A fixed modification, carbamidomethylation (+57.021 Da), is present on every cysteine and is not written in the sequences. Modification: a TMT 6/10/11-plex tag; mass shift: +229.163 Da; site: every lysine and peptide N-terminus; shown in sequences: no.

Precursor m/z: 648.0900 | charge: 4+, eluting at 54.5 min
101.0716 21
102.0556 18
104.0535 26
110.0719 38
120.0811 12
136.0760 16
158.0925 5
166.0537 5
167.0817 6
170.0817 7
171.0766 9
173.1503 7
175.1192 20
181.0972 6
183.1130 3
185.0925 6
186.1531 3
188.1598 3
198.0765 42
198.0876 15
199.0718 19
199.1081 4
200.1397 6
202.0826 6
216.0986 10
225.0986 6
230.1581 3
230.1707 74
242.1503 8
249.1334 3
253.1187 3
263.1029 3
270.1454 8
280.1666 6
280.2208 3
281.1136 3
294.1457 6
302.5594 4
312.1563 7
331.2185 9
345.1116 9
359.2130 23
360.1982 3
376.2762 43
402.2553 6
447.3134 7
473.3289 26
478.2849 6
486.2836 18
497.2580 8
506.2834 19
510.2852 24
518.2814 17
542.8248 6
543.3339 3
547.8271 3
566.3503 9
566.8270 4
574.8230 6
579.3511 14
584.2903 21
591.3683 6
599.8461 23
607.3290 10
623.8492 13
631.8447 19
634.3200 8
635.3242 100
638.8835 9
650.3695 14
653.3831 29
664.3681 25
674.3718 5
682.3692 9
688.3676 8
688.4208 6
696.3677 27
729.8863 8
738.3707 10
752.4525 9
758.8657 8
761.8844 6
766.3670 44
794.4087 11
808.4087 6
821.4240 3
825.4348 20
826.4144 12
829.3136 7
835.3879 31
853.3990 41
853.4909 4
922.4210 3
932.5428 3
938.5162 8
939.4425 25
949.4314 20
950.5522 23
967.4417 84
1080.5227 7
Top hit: KM(ox)EGDLNEMEIQLSHANR
Match confidence: leaning
Close rivals: KMEGDLNEM(ox)EIQLSHANR (doubtful)
The fragments leave the site open.
Observed mass: 2588.331 Da
What each peak is (best match): y1 +R (175.1192) | y3 +AN (360.1982) | y4 +H (497.2580) | y4^2 (249.1334) | y5 +S (584.2903) | y7 +QL (825.4348) | y8 +I (938.5162) | b5^2 (518.2814) | b6^2 +L (574.8230) | b7^2 +N (631.8447) | b8^2 +E (696.3677) | b9^2 +M (761.8844) | b10^2 +E (826.4144) | y1-NH3 (158.0925) | y7-NH3 (808.4087) | immonium Q (101.0716) | immonium E (102.0556) | immonium M (104.0535) | immonium H (110.0719) | cleaved tag (230.1707)

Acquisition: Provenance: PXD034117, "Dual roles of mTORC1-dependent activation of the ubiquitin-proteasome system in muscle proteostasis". Material from Mus musculus was analysed. The sample: material: skeletal muscle. Protease used: trypsin. The measurements were made on Q Exactive HF.